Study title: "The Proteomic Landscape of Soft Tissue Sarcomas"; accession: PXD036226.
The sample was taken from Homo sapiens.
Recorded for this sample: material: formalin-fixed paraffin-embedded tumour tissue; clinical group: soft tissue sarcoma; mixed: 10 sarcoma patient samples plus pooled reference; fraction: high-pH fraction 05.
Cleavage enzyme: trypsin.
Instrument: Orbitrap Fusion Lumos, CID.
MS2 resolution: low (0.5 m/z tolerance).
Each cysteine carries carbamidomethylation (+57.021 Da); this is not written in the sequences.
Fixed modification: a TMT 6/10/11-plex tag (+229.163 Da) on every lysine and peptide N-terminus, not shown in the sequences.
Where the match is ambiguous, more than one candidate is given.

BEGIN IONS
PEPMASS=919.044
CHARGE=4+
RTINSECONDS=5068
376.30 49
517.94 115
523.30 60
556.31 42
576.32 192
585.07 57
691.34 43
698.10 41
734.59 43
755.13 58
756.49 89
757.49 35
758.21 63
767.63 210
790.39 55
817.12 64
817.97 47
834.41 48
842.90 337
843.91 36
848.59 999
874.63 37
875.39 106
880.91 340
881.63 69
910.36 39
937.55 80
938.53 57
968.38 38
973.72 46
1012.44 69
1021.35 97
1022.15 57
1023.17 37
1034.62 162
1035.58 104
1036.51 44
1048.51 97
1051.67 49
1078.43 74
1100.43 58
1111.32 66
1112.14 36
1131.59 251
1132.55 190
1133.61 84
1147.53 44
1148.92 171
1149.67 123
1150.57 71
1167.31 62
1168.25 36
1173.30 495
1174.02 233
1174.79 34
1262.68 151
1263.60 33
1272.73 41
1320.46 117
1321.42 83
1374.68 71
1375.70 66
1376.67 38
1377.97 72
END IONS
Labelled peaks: none made
Sequence: no peptide assigned